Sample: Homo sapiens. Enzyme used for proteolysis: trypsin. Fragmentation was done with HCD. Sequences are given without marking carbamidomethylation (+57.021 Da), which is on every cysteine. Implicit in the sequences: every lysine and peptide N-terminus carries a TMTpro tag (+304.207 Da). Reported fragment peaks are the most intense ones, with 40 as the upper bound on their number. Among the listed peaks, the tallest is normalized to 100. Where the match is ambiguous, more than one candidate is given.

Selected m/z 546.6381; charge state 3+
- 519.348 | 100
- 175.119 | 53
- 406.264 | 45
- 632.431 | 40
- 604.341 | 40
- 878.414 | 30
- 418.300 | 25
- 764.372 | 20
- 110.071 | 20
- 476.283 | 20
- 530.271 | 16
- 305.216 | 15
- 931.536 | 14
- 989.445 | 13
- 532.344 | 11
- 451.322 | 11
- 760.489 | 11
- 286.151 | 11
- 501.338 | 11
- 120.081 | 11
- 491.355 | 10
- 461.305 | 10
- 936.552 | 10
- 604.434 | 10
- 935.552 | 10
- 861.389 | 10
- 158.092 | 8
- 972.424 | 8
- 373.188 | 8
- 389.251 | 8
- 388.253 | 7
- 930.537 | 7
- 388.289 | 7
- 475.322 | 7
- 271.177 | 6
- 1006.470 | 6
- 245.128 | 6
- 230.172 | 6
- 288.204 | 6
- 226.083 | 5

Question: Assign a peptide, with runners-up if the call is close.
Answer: TLIQNCGASTIR
ID confidence: very strong

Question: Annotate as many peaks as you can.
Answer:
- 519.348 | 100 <b2>
- 175.119 | 53 <y1>
- 406.264 | 45 <b1>
- 632.431 | 40 <b3>
- 604.341 | 40 <y6>
- 878.414 | 30 <y8>
- 418.300 | 25 <?>
- 764.372 | 20 <y7>
- 110.071 | 20 <?>
- 476.283 | 20 <y4>
- 530.271 | 16 <?>
- 305.216 | 15 <whole tag>
- 931.536 | 14 <?>
- 989.445 | 13 <y9-NH3>
- 532.344 | 11 <?>
- 451.322 | 11 <?>
- 760.489 | 11 <b4>
- 286.151 | 11 <?>
- 501.338 | 11 <b2-H2O>
- 120.081 | 11 <?>
- 491.355 | 10 <a2>
- 461.305 | 10 <?>
- 936.552 | 10 <?>
- 604.434 | 10 <a3>
- 935.552 | 10 <?>
- 861.389 | 10 <y8-NH3>
- 158.092 | 8 <y1-NH3>
- 972.424 | 8 <?>
- 373.188 | 8 <?>
- 389.251 | 8 <y3>
- 388.253 | 7 <?>
- 930.537 | 7 <?>
- 388.289 | 7 <?>
- 475.322 | 7 <?>
- 271.177 | 6 <y2-NH3>
- 1006.470 | 6 <y9>
- 245.128 | 6 <?>
- 230.172 | 6 <?>
- 288.204 | 6 <y2>
- 226.083 | 5 <?>

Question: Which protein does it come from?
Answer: T-complex protein 1 subunit gamma (CCT3, P49368), residues 450 to 461.

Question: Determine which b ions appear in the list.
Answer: b1, b2, b3 and b4.

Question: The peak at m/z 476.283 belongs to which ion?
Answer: The signal at m/z 476.283 corresponds to y4, namely the last 4 residues (STIR), charge 1+.

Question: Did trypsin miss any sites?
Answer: No missed sites.